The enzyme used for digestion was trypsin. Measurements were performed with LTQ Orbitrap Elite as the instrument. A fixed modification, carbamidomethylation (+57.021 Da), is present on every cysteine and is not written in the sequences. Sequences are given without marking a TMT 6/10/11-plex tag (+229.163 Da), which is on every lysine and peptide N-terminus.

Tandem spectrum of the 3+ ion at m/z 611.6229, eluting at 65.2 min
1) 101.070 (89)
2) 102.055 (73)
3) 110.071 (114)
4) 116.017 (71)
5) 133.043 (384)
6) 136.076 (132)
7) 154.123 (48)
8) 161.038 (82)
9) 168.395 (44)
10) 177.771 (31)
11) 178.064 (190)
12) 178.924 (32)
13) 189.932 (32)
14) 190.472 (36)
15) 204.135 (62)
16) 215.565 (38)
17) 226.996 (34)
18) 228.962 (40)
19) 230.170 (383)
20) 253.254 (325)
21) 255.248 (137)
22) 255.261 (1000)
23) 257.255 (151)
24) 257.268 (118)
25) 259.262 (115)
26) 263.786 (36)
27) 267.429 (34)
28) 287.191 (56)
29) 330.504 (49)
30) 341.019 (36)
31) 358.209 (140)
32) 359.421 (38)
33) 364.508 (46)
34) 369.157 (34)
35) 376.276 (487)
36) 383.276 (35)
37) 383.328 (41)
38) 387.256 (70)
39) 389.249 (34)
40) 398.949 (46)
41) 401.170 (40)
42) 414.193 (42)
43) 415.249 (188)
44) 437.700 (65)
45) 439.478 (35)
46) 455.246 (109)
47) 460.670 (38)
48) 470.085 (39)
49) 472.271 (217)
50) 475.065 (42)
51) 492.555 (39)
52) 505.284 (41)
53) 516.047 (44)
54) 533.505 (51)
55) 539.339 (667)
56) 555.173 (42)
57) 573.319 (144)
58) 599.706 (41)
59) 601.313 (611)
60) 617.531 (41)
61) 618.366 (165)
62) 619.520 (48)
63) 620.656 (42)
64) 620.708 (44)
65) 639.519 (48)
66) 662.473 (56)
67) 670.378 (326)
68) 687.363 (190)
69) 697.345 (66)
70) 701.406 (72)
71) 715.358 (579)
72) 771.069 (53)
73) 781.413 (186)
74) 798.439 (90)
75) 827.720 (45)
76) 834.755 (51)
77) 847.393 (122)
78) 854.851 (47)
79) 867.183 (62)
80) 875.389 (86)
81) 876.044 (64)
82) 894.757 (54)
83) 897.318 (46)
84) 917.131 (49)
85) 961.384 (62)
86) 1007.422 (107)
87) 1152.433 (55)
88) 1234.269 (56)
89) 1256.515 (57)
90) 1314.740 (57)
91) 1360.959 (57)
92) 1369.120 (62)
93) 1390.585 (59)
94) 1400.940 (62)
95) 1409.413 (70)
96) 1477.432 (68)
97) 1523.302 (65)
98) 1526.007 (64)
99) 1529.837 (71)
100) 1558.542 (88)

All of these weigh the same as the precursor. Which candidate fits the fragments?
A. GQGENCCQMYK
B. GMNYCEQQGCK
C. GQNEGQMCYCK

Candidate A: GQGENCCQMYK. Matched ions (b and y): 10 for A, 2 for B and 4 for C.

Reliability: very high
Peak assignments: 376.276 y1+; 539.339 y2+; 670.378 y3+; 798.439 y4+; 287.191 b1+; 415.249 b2+; 472.271 b3+; 601.313 b4+; 715.358 b5+; 875.389 b6+; 781.413 y4-NH3+; 455.246 b3-NH3+; 697.345 b5-H2O+; 387.256 a2+; 573.319 a4+; 687.363 a5+; 847.393 a6+; 101.070 imm. Q; 102.055 imm. E; 133.043 imm. C(cam); 136.076 imm. Y; 230.170 tag ion